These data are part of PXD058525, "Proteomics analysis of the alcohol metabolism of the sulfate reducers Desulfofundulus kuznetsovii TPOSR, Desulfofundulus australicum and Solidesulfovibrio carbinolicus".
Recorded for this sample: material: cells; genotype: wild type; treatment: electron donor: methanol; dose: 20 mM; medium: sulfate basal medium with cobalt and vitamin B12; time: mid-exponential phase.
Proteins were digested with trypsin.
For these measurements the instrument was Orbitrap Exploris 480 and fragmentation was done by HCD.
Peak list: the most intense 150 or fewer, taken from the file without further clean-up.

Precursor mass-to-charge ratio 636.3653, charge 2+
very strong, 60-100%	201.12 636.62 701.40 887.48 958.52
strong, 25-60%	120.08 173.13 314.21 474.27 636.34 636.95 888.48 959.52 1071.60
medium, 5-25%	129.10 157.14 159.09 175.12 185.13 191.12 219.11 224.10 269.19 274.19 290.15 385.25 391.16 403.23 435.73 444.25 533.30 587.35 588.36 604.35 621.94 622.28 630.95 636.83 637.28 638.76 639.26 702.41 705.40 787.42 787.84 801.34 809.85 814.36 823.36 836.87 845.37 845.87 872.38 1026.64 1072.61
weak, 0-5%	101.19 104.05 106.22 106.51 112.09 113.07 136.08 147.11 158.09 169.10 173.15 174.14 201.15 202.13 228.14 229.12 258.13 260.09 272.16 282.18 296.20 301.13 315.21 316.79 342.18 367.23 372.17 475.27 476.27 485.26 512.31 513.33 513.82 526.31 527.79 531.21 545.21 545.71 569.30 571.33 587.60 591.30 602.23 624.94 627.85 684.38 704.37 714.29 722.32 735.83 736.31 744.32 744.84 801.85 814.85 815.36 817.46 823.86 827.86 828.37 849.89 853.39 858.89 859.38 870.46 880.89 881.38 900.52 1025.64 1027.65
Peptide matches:
1. SLLAWNLAEVR, probability 99%
Modified residues: none | Mass error: +10.0 ppm | Share of listed intensity explained: 56% | Bond coverage: 9 of 10 | Source protein: Phosphohydrolase (C3Y92_04965, A0A4P6HJ66) | Protein positions: 41-51 | Observed mass: 1270.716 Da | Stretches of unproven order: S1-L2
Peak annotations:
112.09,imm. R-NH3
157.14,int. LA-CO
158.09,y1-NH3
159.09,imm. W
173.13,a2
175.12,y1
185.13,int. LA
201.12,b2
202.13,b2 iso1
228.14,int. NL
229.12,int. EV
258.13,int. AW
274.19,y2
296.20,b3-H2O
301.13,int. WN
314.21,b3
315.21,b3 iso1
367.23,b4-H2O
372.17,int. AWN
385.25,b4
403.23,y3
435.73,y7-NH3(2+)
444.25,y7(2+)
474.27,y4
475.27,y4 iso1
485.26,int. LAWN
527.79,y9-NH3(2+)
571.33,b5
587.35,y5
588.36,y5 iso1
627.85,precursor-NH3(2+)
684.38,y6-NH3
701.40,y6
702.41,y6 iso1
887.48,y7
888.48,y7 iso1
958.52,y8
959.52,y8 iso1
1071.60,y9
1072.61,y9 iso1